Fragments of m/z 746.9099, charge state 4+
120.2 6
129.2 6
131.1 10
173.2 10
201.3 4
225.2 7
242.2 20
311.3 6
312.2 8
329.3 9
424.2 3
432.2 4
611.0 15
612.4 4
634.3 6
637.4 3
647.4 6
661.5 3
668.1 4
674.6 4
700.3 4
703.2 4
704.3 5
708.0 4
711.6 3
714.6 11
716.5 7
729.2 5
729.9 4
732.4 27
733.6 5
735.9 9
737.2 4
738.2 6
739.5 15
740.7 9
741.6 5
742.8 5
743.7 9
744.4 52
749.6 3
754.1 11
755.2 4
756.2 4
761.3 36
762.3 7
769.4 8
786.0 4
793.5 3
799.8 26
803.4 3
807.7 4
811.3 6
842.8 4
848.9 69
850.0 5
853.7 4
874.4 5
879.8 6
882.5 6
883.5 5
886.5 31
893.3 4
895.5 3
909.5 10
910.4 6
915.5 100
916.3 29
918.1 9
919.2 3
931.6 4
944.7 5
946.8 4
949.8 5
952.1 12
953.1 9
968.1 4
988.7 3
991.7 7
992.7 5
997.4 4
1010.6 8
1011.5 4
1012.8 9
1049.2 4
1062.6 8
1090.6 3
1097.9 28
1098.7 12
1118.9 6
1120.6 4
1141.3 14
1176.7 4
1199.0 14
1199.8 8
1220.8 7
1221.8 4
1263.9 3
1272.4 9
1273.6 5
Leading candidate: LQSLFDSPDFSKITGKPIKLTQVEHR
Confidence: high
Alternative assignments: n/a
Modified residues: none
Molecular formula: C135H218N36O40
Theoretical neutral mass: 2983.6131 Da
Precursor mass error: -0.9 ppm
Share of listed intensity explained: 50%
Bonds covered: 15 of 25
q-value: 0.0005
Protein: Pigment epithelium-derived factor (SERPINF1, P36955)
Position in protein: 334-359
Order taken from the database: L1-Q2, S11-I13, T14-K16, P17-I18, T21-E24, H25-R26
Matched peaks: y2 312.2 | y6 769.4 | y7 882.5 | y8 1010.6 | y10 1220.8 | y10²⁺ 611.0 | y13²⁺ 754.1 | y16²⁺ 918.1 | y17²⁺ 991.7 | y18²⁺ 1049.2 | y19²⁺ 1097.9 | y19³⁺ 732.4 | y20²⁺ 1141.3 | y20³⁺ 761.3 | y21²⁺ 1199.0 | y21³⁺ 799.8 | y22²⁺ 1272.4 | y23³⁺ 886.5 | y24³⁺ 915.5 | b2 242.2 | b3 329.3 | b6 704.3 | b23³⁺ or y22³⁺ 848.9 | imm. F 120.2 | y8 isotope 1011.5 | y10 isotope 1221.8

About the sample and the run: Species of origin: Homo sapiens. Protein digestion was performed with trypsin. The instrument was Orbitrap Fusion Lumos, and the fragmentation method was HCD. Fragments were measured at unit resolution, so match them within 0.5 m/z.